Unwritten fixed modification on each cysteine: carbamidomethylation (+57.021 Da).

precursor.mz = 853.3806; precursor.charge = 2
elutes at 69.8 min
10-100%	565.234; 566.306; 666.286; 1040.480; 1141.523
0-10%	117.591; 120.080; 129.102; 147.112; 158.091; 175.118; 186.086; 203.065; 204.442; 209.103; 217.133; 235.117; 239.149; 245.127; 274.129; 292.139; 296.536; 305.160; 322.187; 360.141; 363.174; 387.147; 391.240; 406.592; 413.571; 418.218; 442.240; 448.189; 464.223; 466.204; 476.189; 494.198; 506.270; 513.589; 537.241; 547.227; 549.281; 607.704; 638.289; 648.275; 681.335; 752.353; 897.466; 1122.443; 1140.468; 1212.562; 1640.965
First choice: SDGPHATPFDDPFFR
How sure: secure
Modifications: none
Theoretical neutral mass: 1704.7532 Da
Precursor mass error: -3.9 ppm
Bonds covered: 8 of 14
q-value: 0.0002
Source protein: Putative periplasmic serine endoprotease DegP-like (NITMOv2_3472, A0A0K2GG75)
Location: 96-110
Organism: Nitrospira moscoviensis
Peaks accounted for: 566.306 y4+; 1040.480 y8+; 565.234 b6+; 1141.523 y9+; 666.286 b7+; 494.198 b5+; 1212.562 y10+; 120.080 immonium F; 681.335 y5+; 537.241 a6+; 466.204 a5+; 292.139 GPH internal; 175.118 y1+; 476.189 b5-H2O+; 547.227 b6-H2O+; 549.281 y4-NH3+; 648.275 b7-H2O+; 209.103 HA internal; 363.174 GPHA internal; 638.289 a7+; 158.091 y1-NH3+; 217.133 PF-CO internal; 752.353 y13++; 235.117 PH internal; 305.160 y2-NH3+; 1122.443 b11-H2O+; 322.187 y2+; 203.065 b2+; 245.127 PF internal

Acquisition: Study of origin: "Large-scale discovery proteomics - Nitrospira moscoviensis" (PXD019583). The specimen is from Nitrospira moscoviensis. Sample details: run type: fraction series; strain: M-1; genome: NZ_CP011801.1; material: cells; medium: NOB mineral salts medium with nitrite; setting: membrane bioreactor, steady state; extract: soluble protein fraction, high pH reversed-phase fractionated; fraction: high pH fraction 5. The digestion used trypsin. What were the spectra measured on? Q Exactive.